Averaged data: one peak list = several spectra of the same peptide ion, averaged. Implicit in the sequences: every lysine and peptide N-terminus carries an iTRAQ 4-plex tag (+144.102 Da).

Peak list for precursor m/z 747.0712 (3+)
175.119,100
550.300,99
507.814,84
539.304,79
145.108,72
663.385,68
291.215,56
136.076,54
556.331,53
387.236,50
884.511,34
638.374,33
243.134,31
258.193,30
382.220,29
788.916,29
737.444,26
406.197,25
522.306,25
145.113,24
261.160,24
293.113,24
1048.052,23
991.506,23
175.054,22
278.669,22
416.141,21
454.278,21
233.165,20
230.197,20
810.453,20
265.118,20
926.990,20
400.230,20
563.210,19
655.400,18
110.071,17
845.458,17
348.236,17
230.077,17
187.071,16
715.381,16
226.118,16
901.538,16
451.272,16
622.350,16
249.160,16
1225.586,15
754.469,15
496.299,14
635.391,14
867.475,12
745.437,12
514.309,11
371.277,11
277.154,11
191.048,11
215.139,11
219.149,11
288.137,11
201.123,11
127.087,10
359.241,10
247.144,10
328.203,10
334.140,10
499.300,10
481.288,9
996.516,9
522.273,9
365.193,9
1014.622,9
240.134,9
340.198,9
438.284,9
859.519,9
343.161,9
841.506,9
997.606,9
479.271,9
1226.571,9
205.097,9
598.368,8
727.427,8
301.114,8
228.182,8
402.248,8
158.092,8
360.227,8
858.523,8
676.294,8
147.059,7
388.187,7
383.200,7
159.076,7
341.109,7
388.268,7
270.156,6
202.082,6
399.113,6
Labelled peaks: 175.12 -> y1, 556.33 -> y4, 278.67 -> y4(2+), 655.40 -> y5, 328.20 -> y5(2+), 754.47 -> y6, 901.54 -> y7, 451.27 -> y7(2+), 1014.62 -> y8, 507.81 -> y8(2+), 622.35 -> y10(2+), 715.38 -> y12(2+), 788.92 -> y13(2+), 845.46 -> y14(2+), 926.99 -> y15(2+), 991.51 -> y16(2+), 258.19 -> b1, 387.24 -> b2, 550.30 -> b3, 663.39 -> b4, 810.45 -> b5, 867.48 -> b6, 996.52 -> b7, 1225.59 -> b9, 158.09 -> y1-17, 539.30 -> y4-17, 270.16 -> y4-17(2+), 638.37 -> y5-17, 737.44 -> y6-17, 884.51 -> y7-17, 499.30 -> y8-17(2+), 230.20 -> a1, 359.24 -> a2, 522.31 -> a3, 635.39 -> a4, 159.08 -> GE-28 internal, 187.07 -> GE internal, 202.08 -> ND-28 internal, 205.10 -> FG internal, 219.15 -> FV-28 internal, 226.12 -> PQ internal, 230.08 -> ND internal, 233.17 -> LF-28 internal, 247.14 -> FV internal, 249.16 -> YL-28 internal, 261.16 -> LF internal, 265.12 -> EY-28 internal, 277.15 -> YL internal, 293.11 -> EY internal, 301.11 -> GEN internal, 334.14 -> FGE internal, 343.16 -> NDI internal, 360.23 -> IFV internal, 382.22 -> PQR internal, 388.19 -> EYL-18 internal, 406.20 -> EYL internal, 416.14 -> GEND internal, 481.29 -> VPQR internal, 136.08 -> imm Y, 145.11 -> intact tag, 1226.57 -> b9 iso1
Peptide candidates:
1. IEYLFGENDIFVVPQRR 99%
Modifications: only the fixed ones
Molecular formula: C101[13C]3H159N26[15N]O28
Calculated mass: 2238.1919 Da
Protein: Merozoite surface protein P92 (PF92, Q8ID66)
Protein positions: 639-655
Residues whose order the peaks leave open: N8-D9, P14-R16

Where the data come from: Organism of origin: Plasmodium falciparum. The data were collected using HCD fragmentation.